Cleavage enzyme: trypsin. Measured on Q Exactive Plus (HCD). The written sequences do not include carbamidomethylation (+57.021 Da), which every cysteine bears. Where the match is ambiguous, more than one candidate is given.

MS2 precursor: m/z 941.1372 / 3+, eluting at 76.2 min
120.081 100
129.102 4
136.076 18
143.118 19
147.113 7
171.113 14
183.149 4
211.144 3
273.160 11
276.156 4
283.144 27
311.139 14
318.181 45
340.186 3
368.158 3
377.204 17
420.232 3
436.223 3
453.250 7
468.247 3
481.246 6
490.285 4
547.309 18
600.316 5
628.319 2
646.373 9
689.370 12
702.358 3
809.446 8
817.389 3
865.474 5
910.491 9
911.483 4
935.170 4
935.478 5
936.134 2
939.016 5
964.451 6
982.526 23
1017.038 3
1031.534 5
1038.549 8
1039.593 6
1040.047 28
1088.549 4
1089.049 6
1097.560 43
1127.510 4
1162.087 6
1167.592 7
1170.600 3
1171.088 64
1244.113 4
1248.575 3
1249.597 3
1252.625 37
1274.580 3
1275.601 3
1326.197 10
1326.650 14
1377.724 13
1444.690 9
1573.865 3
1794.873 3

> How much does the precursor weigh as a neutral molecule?
Applying (m/z − 1.00728) × 3 yields 2820.390 Da.

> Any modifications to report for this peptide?
Yes: deamidation on N7.

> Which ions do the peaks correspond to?
147.113	y1 +K
276.156	y2 +E
377.204	y3 +T
490.285	y4 +I
547.309	y5 +G
646.373	y6 +V
809.446	y7 +Y
910.491	y8 +T
1038.549	y9 +Q
1167.592	y10 +E
1377.724	y12 +PL
689.370	y12^2
1573.865	y14 +PV
865.474	y15^2 +R
939.016	y16^2 +F
982.526	y17^2 +S
1040.047	y18^2 +N[Deamidated]
1097.560	y19^2 +D
1171.088	y20^2 +F
1252.625	y21^2 +Y
171.113	b2 +GL
318.181	b3 +F
481.246	b4 +Y
628.319	b5 +F
1248.575	b10
1444.690	b12 +PV
129.102	y1-18
1031.534	y18-17^2
1088.549	y19-18^2
1089.049	y19-17^2
1162.087	y20-18^2
1244.113	y21-17^2
143.118	a2
453.250	a4
600.316	a5
935.478	precursor-17^3
183.149	PL-28 internal
211.144	PL internal
283.144	FY-28 internal
311.139	FY internal
340.186	PLE internal
468.247	PLEQ internal
120.081	immonium F
136.076	immonium Y

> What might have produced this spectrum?
1. GLFYFDN[Deamidated]SFRPVPLEQTYVGITEK, 99%